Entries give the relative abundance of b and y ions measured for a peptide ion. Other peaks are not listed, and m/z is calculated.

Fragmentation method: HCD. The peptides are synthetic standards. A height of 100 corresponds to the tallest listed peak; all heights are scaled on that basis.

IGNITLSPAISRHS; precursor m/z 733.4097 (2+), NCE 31
171.113;5 (b2)
243.109;4 (y2)
285.156;68 (b3)
384.212;3 (y7++)
398.240;10 (b4)
486.242;14 (y4)
499.287;12 (b5)
534.793;5 (y10++)
591.336;4 (y11++)
612.359;8 (b12++)
648.357;3 (y12++)
670.363;4 (y6)
676.868;9 (y13++)
699.404;3 (b7)
767.416;96 (y7)
854.448;100 (y8)
967.532;53 (y9)
1068.580;93 (y10)
1181.664;7 (y11)
1352.728;3 (y13)

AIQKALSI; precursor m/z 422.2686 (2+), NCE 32
132.102;96 (y1)
185.128;81 (b2)
219.134;100 (y2)
313.187;30 (b3)
330.208;7 (y6++)
332.218;6 (y3)
386.750;5 (y7++)
403.255;3 (y4)
441.282;59 (b4)
512.319;48 (b5)
531.350;55 (y5)
625.403;19 (b6)
659.409;67 (y6)
712.435;10 (b7)
772.493;3 (y7)

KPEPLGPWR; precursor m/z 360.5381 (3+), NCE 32
175.119;100 (y1)
226.155;25 (b2)
229.629;37 (y3++)
355.198;51 (b3)
361.198;84 (y2)
452.250;56 (b4)
453.248;11 (b8++)
458.251;42 (y3)
515.273;67 (y4)
565.334;5 (b5)
622.356;4 (b6)
628.357;5 (y5)

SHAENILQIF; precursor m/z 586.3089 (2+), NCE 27
166.086;21 (y1)
225.098;1 (b2)
279.170;34 (y2)
296.135;2 (b3)
326.656;7 (b6++)
383.198;33 (b7++)
407.229;4 (y3)
425.178;2 (b4)
447.227;11 (b8++)
503.769;4 (b9++)
539.221;10 (b5)
652.305;74 (b6)
765.389;43 (b7)
893.448;100 (b8)
1006.532;11 (b9)

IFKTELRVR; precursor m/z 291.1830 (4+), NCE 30
175.119;17 (y1)
272.190;41 (y4++)
274.187;7 (y2)
336.711;6 (y5++)
350.214;2 (y8+++)
387.235;100 (y6++)
430.288;2 (y3)
451.283;66 (y7++)
543.373;3 (y4)
672.415;3 (y5)
773.463;3 (y6)

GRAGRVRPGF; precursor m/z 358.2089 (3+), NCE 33
166.086;48 (y1)
214.130;20 (b2)
223.108;7 (y2)
249.648;50 (b5++)
285.167;9 (b3)
299.183;9 (b6++)
320.160;38 (y3)
342.188;16 (b4)
377.233;5 (b7++)
394.730;16 (y7++)
425.760;4 (b8++)
430.248;100 (y8++)
454.270;4 (b9++)
476.262;23 (y4)
575.330;30 (y5)
597.358;12 (b6)

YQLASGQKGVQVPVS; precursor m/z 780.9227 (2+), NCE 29
205.118;3 (y2)
292.129;38 (b2)
302.171;100 (y3)
401.239;10 (y4)
405.213;14 (b3)
476.250;5 (b4)
563.282;3 (b5)
580.807;12 (b11++)
630.341;9 (b12++)
678.867;4 (b13++)
748.362;5 (b7)
876.457;3 (b8)
998.563;5 (y10)
1032.547;10 (b10)
1085.595;10 (y11)
1156.632;8 (y12)
1160.606;13 (b11)
1259.674;62 (b12)
1269.716;11 (y13)

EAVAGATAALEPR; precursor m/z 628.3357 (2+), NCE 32
175.119;4 (y1)
201.087;62 (b2)
272.172;43 (y2)
300.155;27 (b3)
371.193;4 (b4)
379.214;1 (y7++)
401.214;11 (y3)
428.214;3 (b5)
499.251;3 (b6)
514.298;14 (y4)
585.336;28 (y5)
600.299;1 (b7)
656.373;31 (y6)
742.373;1 (b9)
757.420;56 (y7)
828.457;24 (y8)
885.479;100 (y9)
956.516;94 (y10)
1055.584;11 (y11)

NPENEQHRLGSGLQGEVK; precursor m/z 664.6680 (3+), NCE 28
147.113;25 (y1)
212.103;19 (b2)
246.181;42 (y2)
341.146;17 (b3)
432.245;6 (y4)
455.188;4 (b4)
503.228;10 (b8++)
559.771;6 (b9++)
572.328;13 (y11++)
584.231;4 (b5)
640.857;25 (y12++)
704.886;15 (y13++)
712.290;4 (b6)
716.850;4 (b13++)
730.409;4 (y7)
769.408;27 (y14++)
780.879;10 (b14++)
809.390;12 (b15++)
826.429;100 (y15++)
849.349;6 (b7)
873.911;50 (b16++)
890.950;48 (y16++)
923.446;15 (b17++)
939.477;10 (y17++)
987.547;8 (y10)
1005.450;2 (b8)

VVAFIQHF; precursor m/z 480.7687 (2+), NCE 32
166.086;27 (y1)
199.144;68 (b2)
270.181;11 (b3)
303.145;100 (y2)
431.204;14 (y3)
544.288;27 (y4)
691.356;20 (y5)
762.393;77 (y6)
861.462;10 (y7)

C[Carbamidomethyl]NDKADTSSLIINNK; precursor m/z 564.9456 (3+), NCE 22
147.113;2 (y1)
261.156;3 (y2)
301.187;14 (y5++)
352.637;2 (b6++)
357.729;12 (y6++)
375.199;20 (y3)
401.245;9 (y7++)
403.161;6 (b7++)
444.761;3 (y8++)
446.677;12 (b8++)
488.283;79 (y4)
490.193;22 (b9++)
518.203;1 (b4)
546.735;30 (b10++)
601.367;100 (y5)
603.277;28 (b11++)
659.819;6 (b12++)
704.267;5 (b6)
709.878;4 (y13++)
714.451;26 (y6)
801.483;24 (y7)
805.315;7 (b7)
888.515;6 (y8)
892.346;10 (b8)
979.379;23 (b9)
1092.463;22 (b10)
1205.547;2 (b11)

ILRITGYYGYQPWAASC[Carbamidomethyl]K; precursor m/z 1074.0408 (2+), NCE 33
147.113;13 (y1)
307.143;40 (y2)
383.277;11 (b3)
394.175;62 (y3)
465.213;51 (y4)
536.250;51 (y5)
664.854;5 (b11++)
713.380;4 (b12++)
722.329;9 (y6)
806.420;5 (b13++)
817.493;9 (b7)
819.382;81 (y7)
947.440;3 (y8)
980.556;15 (b8)
1037.578;20 (b9)
1167.525;4 (y10)
1200.641;25 (b10)
1328.700;100 (b11)
1330.589;5 (y11)
1611.832;9 (b13)
1682.869;9 (b14)